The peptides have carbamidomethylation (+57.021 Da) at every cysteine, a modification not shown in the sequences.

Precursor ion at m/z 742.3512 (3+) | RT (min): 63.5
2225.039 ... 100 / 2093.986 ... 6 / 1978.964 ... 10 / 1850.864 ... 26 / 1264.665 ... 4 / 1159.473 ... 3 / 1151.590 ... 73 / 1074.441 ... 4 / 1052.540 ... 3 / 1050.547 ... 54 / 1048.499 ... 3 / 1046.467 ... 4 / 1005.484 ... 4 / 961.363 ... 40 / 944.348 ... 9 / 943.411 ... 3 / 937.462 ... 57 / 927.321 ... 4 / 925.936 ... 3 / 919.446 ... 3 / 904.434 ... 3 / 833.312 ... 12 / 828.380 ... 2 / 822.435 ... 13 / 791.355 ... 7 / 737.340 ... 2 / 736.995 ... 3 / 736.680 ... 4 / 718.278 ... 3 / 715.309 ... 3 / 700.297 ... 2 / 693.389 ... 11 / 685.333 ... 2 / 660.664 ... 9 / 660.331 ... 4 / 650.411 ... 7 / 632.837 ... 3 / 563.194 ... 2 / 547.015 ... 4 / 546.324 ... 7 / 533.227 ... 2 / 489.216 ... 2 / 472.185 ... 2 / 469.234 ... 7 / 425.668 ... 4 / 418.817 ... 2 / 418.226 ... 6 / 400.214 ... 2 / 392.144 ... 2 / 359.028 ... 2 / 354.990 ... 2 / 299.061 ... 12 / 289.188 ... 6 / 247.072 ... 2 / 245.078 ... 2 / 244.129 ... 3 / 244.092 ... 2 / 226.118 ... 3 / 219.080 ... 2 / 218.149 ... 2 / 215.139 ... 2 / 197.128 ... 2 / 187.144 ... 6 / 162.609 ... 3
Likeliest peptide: MDKNNDDQITLDEFKEAAK
Est. probability: 99%
Alternative assignments: none found
PTMs: none | Elemental formula: C93H149N25O36S | Theoretical neutral mass: 2224.0318 Da | Matched intensity: 83% | Bonds covered: 16 of 18 | Protein match: Visinin-like protein 1b (vsnl1b, A0A6P6LMU4) | Location: 158-176 | Precursor neutral mass: 2224.032 Da | Stretches of unproven order: N5-D6, A18-K19
Interpreted peaks:
- 218.149: y2 +AK
- 289.188: y3 +A
- 418.226: y4 +E
- 546.324: y5 +K
- 693.389: y6 +F
- 822.435: y7 +E
- 937.462: y8 +D
- 469.234: y8++
- 1050.547: y9 +L
- 1151.590: y10 +T
- 1264.665: y11 +I
- 632.837: y11++
- 1850.864: y16
- 925.936: y16++
- 1978.964: y17 +K
- 2093.986: y18 +D
- 247.072: b2 +MD
- 489.216: b4 +KN
- 718.278: b6 +ND
- 833.312: b7 +D
- 961.363: b8 +Q
- 1074.441: b9 +I
- 400.214: y4-H2O
- 919.446: y8-H2O
- 472.185: b4-NH3
- 944.348: b8-NH3
- 219.080: a2
- 736.680: parent-NH3+++
- 2225.039: parent
- 187.144: internal-IT-CO
- 197.128: internal-IT-H2O
- 215.139: internal-IT
- 244.092: internal-DQ
- 244.129: internal-DK
- 245.078: internal-DE
- 392.144: internal-DEF

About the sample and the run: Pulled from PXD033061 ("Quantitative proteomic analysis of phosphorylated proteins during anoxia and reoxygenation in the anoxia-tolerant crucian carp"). Organism of origin: Carassius carassius. Digestion of the proteins employed trypsin. Data acquired on Q Exactive.